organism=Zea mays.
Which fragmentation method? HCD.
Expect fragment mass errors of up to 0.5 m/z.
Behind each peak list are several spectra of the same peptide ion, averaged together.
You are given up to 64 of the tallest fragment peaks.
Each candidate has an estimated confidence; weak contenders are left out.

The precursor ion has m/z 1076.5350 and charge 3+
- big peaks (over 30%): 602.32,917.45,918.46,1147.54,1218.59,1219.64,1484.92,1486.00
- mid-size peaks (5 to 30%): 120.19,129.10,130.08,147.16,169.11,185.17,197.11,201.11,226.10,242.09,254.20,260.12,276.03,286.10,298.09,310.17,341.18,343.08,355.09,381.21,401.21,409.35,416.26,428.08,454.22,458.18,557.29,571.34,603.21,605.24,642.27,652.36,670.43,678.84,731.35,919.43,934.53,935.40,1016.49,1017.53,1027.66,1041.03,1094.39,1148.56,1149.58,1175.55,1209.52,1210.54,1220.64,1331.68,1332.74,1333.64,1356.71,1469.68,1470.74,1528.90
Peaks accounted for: 147.16 y1, 260.12 y2, 416.26 y4, 602.32 y6, 731.35 y7, 917.45 y8, 1016.49 y9, 1147.54 y10, 1218.59 y11, 1331.68 y12, 286.10 b2, 934.53 b8, 1094.39 b9, 1209.52 b10, 605.24 b10 2+, 1356.71 b11, 678.84 b11 2+, 1469.68 b12, 1041.03 b19 2+, 1484.92 b27 2+, 129.10 y1-H2O, 242.09 y2-H2O, 341.18 y3-H2O, 120.19 F immonium, 918.46 y8 13C, 935.40 b8 13C, 1148.56 y10 13C, 1332.74 y12 13C, 1470.74 b12 13C
Best hit: ERPFFSGLC(cam)DFLSSGPVLAMVWEGEGVIK [very strong, 99%]
Modified residues: carbamidomethylation on C9
Molecular formula: C148H223N35O42S2
Matched intensity: 54%
Cleavages seen: 16 of 28
Residues whose order the peaks leave open: E1-R2, P3-L8, S13-V17, G24-E25, G26-V27